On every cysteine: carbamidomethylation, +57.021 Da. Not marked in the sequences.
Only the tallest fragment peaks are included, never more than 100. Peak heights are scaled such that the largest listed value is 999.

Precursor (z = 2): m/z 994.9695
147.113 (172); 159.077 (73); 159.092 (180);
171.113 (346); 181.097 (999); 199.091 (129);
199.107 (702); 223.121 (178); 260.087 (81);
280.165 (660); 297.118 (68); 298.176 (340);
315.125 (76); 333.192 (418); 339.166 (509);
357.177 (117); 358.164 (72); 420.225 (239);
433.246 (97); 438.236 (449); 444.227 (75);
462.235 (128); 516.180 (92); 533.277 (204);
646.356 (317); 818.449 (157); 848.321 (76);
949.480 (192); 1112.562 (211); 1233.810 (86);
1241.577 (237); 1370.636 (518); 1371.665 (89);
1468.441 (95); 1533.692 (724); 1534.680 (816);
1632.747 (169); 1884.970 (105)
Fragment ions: 147.113 [y1], 159.077 [b2], 159.092 [imm(W)], 171.113 [PT-CO internal], 181.097 [PT-H2O internal], 199.107 [PT internal], 280.165 [PTV-H2O internal], 298.176 [PTV internal], 333.192 [y2], 339.166 [b4-H2O], 357.177 [b4], 438.236 [b5-H2O], 444.227 [y3-H2O], 462.235 [y3], 533.277 [y4], 646.356 [y5], 818.449 [y7], 949.480 [y8], 1112.562 [y9], 1241.577 [y10], 1370.636 [y11], 1533.692 [y12], 1632.747 [y13]
Likeliest peptide: SAPTVYEEYMTALAEWK
How sure: 99%
PTMs: none | Calculated mass: 1987.9237 Da | Share of listed intensity explained: 77% | Bonds covered: 13 of 16 | Taxon: Nitrososphaera viennensis | Order not shown by the fragments: S1-A2, P3-T4, T11-A12

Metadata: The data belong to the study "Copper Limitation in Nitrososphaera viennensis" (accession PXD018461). organism=Nitrososphaera viennensis EN76. Conditions of this sample: strain: EN76; material: cells; treatment: copper limitation (TETA chelator); time: 13 days; extract: TRIzol protein extract. Enzyme: trypsin. The instrument in this experiment was Q Exactive Plus. Fragment peaks have been charge-reduced to 1+ wherever their charge could be determined.